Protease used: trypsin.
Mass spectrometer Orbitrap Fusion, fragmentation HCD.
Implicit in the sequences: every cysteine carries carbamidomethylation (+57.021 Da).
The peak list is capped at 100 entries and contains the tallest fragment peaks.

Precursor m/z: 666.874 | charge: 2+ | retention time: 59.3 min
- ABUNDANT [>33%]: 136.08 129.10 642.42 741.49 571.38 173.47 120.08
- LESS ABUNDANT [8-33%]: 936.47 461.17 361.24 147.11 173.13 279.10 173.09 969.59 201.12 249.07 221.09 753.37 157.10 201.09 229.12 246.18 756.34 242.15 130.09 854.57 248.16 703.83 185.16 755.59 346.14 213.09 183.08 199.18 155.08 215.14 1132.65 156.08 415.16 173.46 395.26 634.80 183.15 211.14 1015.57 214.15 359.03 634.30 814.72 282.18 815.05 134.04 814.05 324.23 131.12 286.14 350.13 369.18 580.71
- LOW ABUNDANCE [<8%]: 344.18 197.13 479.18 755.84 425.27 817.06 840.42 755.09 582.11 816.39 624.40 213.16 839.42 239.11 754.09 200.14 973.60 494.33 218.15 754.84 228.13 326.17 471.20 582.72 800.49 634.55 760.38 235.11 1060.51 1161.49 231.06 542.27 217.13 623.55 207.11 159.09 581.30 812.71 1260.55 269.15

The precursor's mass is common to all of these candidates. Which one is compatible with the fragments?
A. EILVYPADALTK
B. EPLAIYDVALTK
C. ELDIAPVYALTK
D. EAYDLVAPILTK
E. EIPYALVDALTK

Answer: D, EAYDLVAPILTK.

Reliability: secure
What each peak is: 147.11 = y1, 248.16 = y2, 361.24 = y3, 571.38 = y5, 642.42 = y6, 741.49 = y7, 854.57 = y8, 969.59 = y9, 1132.65 = y10, 201.09 = b2, 479.18 = b4, 129.10 = y1-18, 130.09 = y1-17, 624.40 = y6-18, 183.08 = b2-18, 346.14 = b3-18, 461.17 = b4-18, 173.09 = a2, 282.18 = internal API, 324.23 = internal PIL, 350.13 = internal AYD, 395.26 = internal APIL, 425.27 = internal PILT, 136.08 = imm Y